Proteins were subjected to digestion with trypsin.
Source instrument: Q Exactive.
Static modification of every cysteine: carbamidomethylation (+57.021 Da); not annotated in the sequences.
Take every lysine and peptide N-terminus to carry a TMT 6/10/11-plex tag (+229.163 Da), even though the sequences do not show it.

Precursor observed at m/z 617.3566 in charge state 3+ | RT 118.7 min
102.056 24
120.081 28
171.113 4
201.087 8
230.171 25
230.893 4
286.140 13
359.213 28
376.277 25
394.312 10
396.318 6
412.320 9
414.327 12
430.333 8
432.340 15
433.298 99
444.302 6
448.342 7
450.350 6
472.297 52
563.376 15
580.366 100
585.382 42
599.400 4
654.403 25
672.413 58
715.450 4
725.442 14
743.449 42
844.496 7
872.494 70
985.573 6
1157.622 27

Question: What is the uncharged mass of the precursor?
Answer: 1849.048 Da, from (m/z − 1.00728) × 3.

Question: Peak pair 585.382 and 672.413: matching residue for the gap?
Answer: The difference is 87.031, which corresponds to serine (S), residue mass 87.032.

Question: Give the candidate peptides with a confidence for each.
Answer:
- ELLSAELGDIFGK	confident

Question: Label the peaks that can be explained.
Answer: Imm-E at 102.056 | Imm-F at 120.081 | int. LG at 171.113 | int. AE at 201.087 | intact tag at 230.171 | int. LGD at 286.140 | b1 at 359.213 | y1 at 376.277 | y2 at 433.298 | a2 at 444.302 | b2 at 472.297 | y3 at 580.366 | b3 at 585.382 | b4-H2O at 654.403 | b4 at 672.413 | b5-H2O at 725.442 | b5 at 743.449 | a6 at 844.496 | b6 at 872.494 | b7 at 985.573 | b9 at 1157.622

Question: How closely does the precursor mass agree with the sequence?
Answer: The m/z calculates to 617.3607, so the error is -6.6 ppm.

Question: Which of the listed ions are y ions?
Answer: y1, y2 and y3.